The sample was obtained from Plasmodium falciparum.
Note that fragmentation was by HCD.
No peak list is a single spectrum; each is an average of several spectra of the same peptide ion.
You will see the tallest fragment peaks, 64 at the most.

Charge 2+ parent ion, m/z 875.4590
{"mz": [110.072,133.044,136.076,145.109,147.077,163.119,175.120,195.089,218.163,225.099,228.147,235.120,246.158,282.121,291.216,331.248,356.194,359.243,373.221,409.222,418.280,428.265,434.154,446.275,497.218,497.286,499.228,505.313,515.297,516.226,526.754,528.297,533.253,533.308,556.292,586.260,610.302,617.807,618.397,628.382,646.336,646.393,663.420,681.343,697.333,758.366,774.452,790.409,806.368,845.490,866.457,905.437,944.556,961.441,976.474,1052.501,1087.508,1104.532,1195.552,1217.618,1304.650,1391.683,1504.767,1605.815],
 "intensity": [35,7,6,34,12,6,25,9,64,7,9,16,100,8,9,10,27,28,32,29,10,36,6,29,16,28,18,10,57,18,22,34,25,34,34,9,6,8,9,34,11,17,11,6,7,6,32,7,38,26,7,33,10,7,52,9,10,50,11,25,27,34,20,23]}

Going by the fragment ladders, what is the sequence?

The uncharged mass of the precursor at m/z 875.4590 (2+) is 1748.903 Da.

y series, C-terminal residue first, counted from water plus a proton (19.018):
y1 175.120: +156.102 = R
y3 373.221: +198.101 = possibly P + T (order not shown)
y ion 533.253: +160.032 = possibly C + G (order not shown)
y ion 646.336: +113.083 = L/I
y ion 806.368: +160.032 = possibly C + G (order not shown)
y ion 905.437: +99.069 = V
y ion 976.474: +71.037 = A
y ion 1104.532: +128.058 = Q
y ion 1217.618: +113.086 = L/I
y ion 1304.650: +87.032 = S
y ion 1391.683: +87.033 = S
y ion 1504.767: +113.084 = L/I
The whole peptide (MH+) lies 245.14 above the last y ion, matching T with the terminal +144.10

b ladder, starting at 1.007 for a proton, read from the N-terminus:
b1 246.158: +245.151 = T with the terminal +144.10
b2 359.243: +113.085 = L/I
b3 446.275: +87.032 = S
b4 533.308: +87.033 = S
b5 646.393: +113.085 = L/I
b6 774.452: +128.059 = Q
b7 845.490: +71.038 = A
b8 944.556: +99.066 = V

Sequence with mass gaps: [+144.1021]-TLSSLQAV<160.032>L<160.032><198.101>R. Any L could be I.

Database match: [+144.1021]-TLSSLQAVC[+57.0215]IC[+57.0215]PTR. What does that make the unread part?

The gap of 160.032 is C[+57.0215], calculated 160.031.
The gap of 160.032 is C[+57.0215], calculated 160.031.
The gap of 198.101 is PT, calculated 198.100.
Total: 1748.904 Da calculated, 1748.903 Da from the precursor.

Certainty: very strong
Fragment assignments: {"y1": 175.120, "y3": 373.221, "y4": 533.253, "y5": 646.336, "y6": 806.368, "y7": 905.437, "y8": 976.474, "y9": 1104.532, "y10": 1217.618, "y11": 1304.650, "y12": 1391.683, "y13": 1504.767, "b1": 246.158, "b2": 359.243, "b3": 446.275, "b4": 533.308, "b5": 646.393, "b6": 774.452, "b7": 845.490, "b8": 944.556, "y3-NH3": 356.194, "y4-NH3": 516.226, "y9-NH3": 1087.508, "b3-H2O": 428.265, "b4-H2O": 515.297, "b5-H2O": 628.382, "a1": 218.163, "a2": 331.248, "a3": 418.280, "a4": 505.313, "a5": 618.397, "precursor-H2O²⁺": 866.457, "internal C[+57.0215]IC[+57.0215]": 434.154, "imm C(cam)": 133.044, "tag ion": 145.109}